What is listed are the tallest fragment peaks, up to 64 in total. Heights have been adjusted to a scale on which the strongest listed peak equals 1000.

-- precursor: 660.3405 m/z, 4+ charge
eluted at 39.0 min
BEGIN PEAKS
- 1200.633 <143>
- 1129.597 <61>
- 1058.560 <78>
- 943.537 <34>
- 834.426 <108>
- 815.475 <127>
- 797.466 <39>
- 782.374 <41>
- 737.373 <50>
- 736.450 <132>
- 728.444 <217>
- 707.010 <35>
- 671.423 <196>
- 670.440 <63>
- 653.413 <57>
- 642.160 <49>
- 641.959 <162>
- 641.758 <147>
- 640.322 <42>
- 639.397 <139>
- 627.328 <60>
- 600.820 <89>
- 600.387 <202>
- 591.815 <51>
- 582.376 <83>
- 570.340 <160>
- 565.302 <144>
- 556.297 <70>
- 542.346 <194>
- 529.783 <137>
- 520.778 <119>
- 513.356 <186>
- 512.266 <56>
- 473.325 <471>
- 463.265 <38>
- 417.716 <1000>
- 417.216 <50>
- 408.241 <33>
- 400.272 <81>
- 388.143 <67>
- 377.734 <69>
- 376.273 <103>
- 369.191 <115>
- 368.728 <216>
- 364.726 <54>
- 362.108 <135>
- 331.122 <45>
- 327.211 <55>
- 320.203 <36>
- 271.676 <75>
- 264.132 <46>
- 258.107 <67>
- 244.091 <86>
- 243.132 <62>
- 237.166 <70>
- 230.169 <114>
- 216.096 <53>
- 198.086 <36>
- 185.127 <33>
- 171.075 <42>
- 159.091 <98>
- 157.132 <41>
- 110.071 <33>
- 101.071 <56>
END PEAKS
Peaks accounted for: 376.273: y1 +K(tmt); 473.325: y2 +P; 237.166: y2++; 640.322: y3 +S(ph); 737.373: y4 +P; 369.191: y4++; 834.426: y5 +P; 417.716: y5++; 400.272: b2 +(tmt)-GL; 513.356: b3 +L; 600.387: b4 +S; 671.423: b5 +A; 728.444: b6 +G; 815.475: b7 +S; 943.537: b8 +Q; 1058.560: b9 +D; 1129.597: b10 +A; 1200.633: b11 +A; 542.346: y3-H3PO4; 271.676: y3-H3PO4++; 639.397: y4-H3PO4; 320.203: y4-H3PO4++; 736.450: y5-H3PO4; 368.728: y5-H3PO4++; 782.374: y13-NH3++; 582.376: b4-H2O; 653.413: b5-H2O; 797.466: b7-H2O; 157.132: internal AI-CO; 185.127: internal AI; 198.086: internal SQ-H2O; 216.096: internal SQ; 243.132: internal IE; 244.091: internal QD; 258.107: internal DAA; 331.122: internal SQD; 362.108: internal PPS(ph); 388.143: internal GSQD; 101.071: immonium Q; 230.169: intact tag
Candidate: (tmt)-GLLSAGSQDAAIESSSTPPS(ph)PK(tmt)
Estimated confidence: confident, 99%
Mods: a TMT 6/10/11-plex tag on the N-terminus, phosphorylation on S20 and a TMT 6/10/11-plex tag on K22
Chemical formula: C104[13C]8H187N26[15N]2O42P
Calculated monoisotopic mass: 2637.3304 Da
From protein: Transmembrane protein 184C (tmem184c, B8JIG9)
Organism: Danio rerio
Precursor neutral mass: 2637.333 Da

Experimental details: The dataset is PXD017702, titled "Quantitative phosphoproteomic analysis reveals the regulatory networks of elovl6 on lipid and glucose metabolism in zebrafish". This one is from Danio rerio. Recorded for this sample: material: liver; extract: IMAC phosphopeptide enrichment; tmt mix: wild type and elovl6 knockout livers. Digested with trypsin. Which instrument and fragmentation? Q Exactive Plus and HCD.